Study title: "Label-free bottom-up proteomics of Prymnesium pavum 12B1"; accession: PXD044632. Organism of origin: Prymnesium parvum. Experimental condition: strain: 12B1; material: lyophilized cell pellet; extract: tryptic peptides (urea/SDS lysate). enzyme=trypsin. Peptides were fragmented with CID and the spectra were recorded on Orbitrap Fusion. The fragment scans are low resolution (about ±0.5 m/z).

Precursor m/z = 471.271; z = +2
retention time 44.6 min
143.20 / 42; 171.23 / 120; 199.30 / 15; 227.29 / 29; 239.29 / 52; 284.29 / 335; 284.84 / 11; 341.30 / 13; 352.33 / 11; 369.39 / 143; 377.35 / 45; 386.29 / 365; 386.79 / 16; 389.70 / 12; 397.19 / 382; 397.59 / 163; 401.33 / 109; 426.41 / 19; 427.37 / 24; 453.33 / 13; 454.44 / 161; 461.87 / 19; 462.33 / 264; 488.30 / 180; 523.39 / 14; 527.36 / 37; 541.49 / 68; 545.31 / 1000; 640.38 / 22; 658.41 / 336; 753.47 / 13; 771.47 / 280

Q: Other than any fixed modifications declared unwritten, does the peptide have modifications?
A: None to report.

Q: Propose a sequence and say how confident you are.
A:
1) AVLLGSPER 99%

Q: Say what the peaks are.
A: 143.20 [a2]; 171.23 [b2]; 284.29 [b3]; 369.39 [a4]; 377.35 [y7-H2O 2+]; 386.29 [y7 2+]; 397.19 [b4]; 401.33 [y3]; 454.44 [b5]; 462.33 [precursor-H2O 2+]; 488.30 [y4]; 523.39 [b6-H2O]; 527.36 [y5-H2O]; 541.49 [b6]; 545.31 [y5]; 640.38 [y6-H2O]; 658.41 [y6]; 753.47 [y7-H2O]; 771.47 [y7]

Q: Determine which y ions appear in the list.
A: y3, y4, y5, y6 and y7.

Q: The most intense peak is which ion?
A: For m/z 545.31, the assignment is y5: the last 5 residues (GSPER), charge 1+.

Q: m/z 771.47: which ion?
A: At m/z 771.47 the ion is y7, which denotes the last 7 residues (LLGSPER), charge 1+.

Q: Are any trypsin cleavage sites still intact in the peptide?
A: No.